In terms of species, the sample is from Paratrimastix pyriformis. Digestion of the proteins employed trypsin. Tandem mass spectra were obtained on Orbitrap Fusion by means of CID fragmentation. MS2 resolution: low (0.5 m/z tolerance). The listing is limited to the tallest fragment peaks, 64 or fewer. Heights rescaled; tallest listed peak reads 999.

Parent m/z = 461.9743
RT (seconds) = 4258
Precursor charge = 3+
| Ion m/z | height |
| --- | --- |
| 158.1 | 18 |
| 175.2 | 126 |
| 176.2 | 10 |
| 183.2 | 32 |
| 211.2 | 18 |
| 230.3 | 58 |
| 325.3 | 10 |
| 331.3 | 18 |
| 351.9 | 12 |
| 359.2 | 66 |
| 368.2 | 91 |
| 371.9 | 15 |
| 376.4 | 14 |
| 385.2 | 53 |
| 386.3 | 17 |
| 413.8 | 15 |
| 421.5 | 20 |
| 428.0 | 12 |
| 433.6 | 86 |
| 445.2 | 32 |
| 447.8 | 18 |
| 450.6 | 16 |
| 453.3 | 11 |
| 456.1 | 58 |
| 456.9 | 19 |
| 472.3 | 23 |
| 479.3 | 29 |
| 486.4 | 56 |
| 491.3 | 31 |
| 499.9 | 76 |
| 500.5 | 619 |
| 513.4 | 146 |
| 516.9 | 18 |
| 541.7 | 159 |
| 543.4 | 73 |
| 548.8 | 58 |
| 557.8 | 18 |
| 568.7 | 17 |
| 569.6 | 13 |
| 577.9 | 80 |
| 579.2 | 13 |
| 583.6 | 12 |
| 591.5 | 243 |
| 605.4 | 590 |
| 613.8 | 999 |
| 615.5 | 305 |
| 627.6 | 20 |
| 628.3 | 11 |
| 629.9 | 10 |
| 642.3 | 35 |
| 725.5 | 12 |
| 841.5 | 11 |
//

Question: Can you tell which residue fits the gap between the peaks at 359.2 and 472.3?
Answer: The match is leucine or isoleucine (L/I): gap 113.1, residue mass 113.1.

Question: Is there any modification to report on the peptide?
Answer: Yes, modified as follows: a TMT 6/10/11-plex tag on the N-terminus and a TMT 6/10/11-plex tag on K5.

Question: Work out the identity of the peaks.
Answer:
  175.2 y(1)+
  359.2 b(1)+
  368.2 y(3)-NH3+
  385.2 y(3)+
  386.3 y(3)+ iso1
  456.1 precursor-H2O+++
  472.3 b(2)+
  491.3 b(5)-H2O++
  500.5 b(5)++
  513.4 y(7)++
  543.4 b(3)+
  548.8 b(6)++
  605.4 b(7)++
  642.3 b(4)+

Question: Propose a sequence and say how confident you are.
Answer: (tmt)-ELAVK(tmt)PIR (prob. 99%)